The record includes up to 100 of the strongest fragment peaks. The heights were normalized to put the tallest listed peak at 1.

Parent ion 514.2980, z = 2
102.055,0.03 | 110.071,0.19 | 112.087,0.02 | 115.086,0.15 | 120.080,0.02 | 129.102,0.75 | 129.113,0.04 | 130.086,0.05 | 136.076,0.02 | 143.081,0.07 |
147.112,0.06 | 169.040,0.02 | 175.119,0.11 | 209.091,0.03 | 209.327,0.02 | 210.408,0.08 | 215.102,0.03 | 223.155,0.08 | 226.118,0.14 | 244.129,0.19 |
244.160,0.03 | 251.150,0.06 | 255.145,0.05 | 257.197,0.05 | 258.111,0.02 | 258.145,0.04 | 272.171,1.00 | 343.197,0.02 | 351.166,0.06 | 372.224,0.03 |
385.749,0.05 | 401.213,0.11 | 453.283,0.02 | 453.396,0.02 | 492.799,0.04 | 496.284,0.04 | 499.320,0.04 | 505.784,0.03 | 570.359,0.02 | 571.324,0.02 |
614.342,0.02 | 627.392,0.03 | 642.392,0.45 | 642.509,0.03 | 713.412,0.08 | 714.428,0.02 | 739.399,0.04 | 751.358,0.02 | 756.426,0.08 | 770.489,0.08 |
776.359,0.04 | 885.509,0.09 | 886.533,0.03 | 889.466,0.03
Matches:
1. [Carbamyl]-VDKKIEPR (90%)
Precursor error: -0.7 ppm | Share of listed intensity explained: 57% | Bond coverage: 6 of 7 | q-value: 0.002 | Observed mass: 1026.581 Da
Annotation: [(175.119, "y1"), (272.171, "y2"), (401.213, "y3"), (642.392, "y5"), (770.489, "y6"), (385.749, "y6++"), (885.509, "y7"), (143.081, "b1"), (258.111, "b2"), (627.392, "b5"), (756.426, "b6"), (255.145, "y2-NH3"), (496.284, "b4-H2O"), (739.399, "b6-NH3"), (115.086, "a1"), (505.784, "p-NH3++"), (244.129, "int DK"), (257.197, "int KK"), (372.224, "int DKK"), (499.320, "int KKIE"), (102.055, "immonium E"), (112.087, "immonium R-NH3"), (129.113, "immonium R")]

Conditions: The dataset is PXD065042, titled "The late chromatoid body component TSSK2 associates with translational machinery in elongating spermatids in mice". Species: Mus musculus. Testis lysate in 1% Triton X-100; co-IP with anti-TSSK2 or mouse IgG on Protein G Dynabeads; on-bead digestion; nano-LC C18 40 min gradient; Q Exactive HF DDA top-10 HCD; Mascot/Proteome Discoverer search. Sample details: strain: C57BL/6; material: testis lysate; treatment: anti-TSSK2 immunoprecipitation; extract: co-immunoprecipitation on Protein G beads. Enzymatic digestion was performed using trypsin. The mass spectrometer used was Q Exactive HF, with HCD as the fragmentation method.